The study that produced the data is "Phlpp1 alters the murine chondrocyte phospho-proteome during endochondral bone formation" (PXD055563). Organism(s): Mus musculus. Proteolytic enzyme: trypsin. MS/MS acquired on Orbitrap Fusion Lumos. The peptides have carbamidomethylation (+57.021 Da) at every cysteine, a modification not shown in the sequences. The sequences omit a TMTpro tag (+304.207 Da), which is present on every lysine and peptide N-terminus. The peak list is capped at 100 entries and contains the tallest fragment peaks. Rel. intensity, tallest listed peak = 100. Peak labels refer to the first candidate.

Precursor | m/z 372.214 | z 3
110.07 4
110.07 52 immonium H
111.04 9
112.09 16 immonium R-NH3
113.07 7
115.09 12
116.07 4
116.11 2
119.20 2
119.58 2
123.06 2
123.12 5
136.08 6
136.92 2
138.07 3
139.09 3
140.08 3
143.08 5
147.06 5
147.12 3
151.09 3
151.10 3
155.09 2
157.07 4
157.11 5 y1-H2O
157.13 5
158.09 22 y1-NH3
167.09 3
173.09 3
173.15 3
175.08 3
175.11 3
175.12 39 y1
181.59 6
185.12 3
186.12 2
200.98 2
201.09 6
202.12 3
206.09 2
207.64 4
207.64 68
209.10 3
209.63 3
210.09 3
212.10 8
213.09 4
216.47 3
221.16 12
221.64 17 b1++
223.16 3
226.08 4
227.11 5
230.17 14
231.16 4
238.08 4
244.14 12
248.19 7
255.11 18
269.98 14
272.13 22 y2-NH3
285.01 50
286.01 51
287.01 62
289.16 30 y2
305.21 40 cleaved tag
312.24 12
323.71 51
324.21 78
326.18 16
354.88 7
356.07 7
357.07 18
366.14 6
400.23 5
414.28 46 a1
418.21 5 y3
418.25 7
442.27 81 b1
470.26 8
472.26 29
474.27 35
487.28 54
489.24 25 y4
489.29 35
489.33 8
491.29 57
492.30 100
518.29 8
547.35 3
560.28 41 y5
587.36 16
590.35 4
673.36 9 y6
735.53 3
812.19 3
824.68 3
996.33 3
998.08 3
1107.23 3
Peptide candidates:
1. HLAAENR [99%]
Monoisotopic mass: 1113.6215 Da
Bonds covered: 6 of 6
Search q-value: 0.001
Protein: Myosin-9 (Myh9, Q8VDD5)
Position in protein: 861-867
Precursor neutral mass: 1113.620 Da
Residues whose order the peaks leave open: none